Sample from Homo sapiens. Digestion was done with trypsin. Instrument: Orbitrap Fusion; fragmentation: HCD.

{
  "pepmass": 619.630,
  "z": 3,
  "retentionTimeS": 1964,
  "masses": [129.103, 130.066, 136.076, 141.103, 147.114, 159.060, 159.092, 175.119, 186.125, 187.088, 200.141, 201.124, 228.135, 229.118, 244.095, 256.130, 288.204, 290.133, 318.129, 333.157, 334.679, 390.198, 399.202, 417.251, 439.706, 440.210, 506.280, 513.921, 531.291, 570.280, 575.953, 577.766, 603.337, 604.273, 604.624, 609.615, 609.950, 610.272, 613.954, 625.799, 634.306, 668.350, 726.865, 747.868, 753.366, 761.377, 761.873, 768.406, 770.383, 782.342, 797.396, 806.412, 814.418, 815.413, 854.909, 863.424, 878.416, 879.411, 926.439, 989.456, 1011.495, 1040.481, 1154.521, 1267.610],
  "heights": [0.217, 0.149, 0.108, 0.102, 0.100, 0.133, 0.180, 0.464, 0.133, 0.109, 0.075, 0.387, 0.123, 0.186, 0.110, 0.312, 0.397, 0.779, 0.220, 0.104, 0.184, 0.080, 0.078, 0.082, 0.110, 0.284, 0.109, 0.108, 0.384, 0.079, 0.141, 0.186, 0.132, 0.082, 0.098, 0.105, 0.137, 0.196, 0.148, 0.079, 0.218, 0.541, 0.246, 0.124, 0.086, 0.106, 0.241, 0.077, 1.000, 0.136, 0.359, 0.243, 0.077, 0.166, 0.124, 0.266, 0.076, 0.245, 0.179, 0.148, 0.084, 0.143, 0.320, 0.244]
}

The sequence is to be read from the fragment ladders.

The precursor has m/z 619.630 and charge 3+, which gives a neutral mass of 1855.868 Da.

y-ion ladder, read starting at the C-terminus, from H2O plus a proton (19.018):
y1 175.119: +156.101 = R
y2 288.204: +113.085 = L/I
y3 417.251: +129.047 = E
y4 531.291: +114.040 = N
y5 668.350: +137.059 = H
y6 797.396: +129.046 = E
y7 926.439: +129.043 = E
y8 1040.481: +114.042 = N
y9 1154.521: +114.040 = N
y10 1267.610: +113.089 = L/I
The last y ion falls 589.27 short of MH+, which corresponds to a stretch that the mass alone does not identify

What the steps support is [gap 589.27]LNNEEHNELR; they leave the rest open. I and L are not distinguished.

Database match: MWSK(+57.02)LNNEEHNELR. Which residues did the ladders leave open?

- MWSK(+57.02): calculated 589.268, observed 589.27
Its calculated mass is 1855.864 Da, and the precursor gives 1855.868.

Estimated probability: 90%
Identified fragments: 159.092 [imm W] | 175.119 [y1] | 200.141 [int(LN-CO)] | 228.135 [int(LN)] | 244.095 [int(NE)] | 288.204 [y2] | 290.133 [a2] | 318.129 [b2] | 334.679 [y5++] | 390.198 [y6-H2O++] | 399.202 [y6++] | 417.251 [y3] | 513.921 [y12+++] | 531.291 [y4] | 575.953 [y13+++] | 577.766 [y9++] | 613.954 [precursor-NH3+++] | 625.799 [y10-NH3++] | 634.306 [y10++] | 668.350 [y5] | 726.865 [y11++] | 761.377 [y12-H2O++] | 761.873 [y12-NH3++] | 770.383 [y12++] | 797.396 [y6] | 854.909 [y13-NH3++] | 863.424 [y13++] | 926.439 [y7] | 1040.481 [y8] | 1154.521 [y9] | 1267.610 [y10]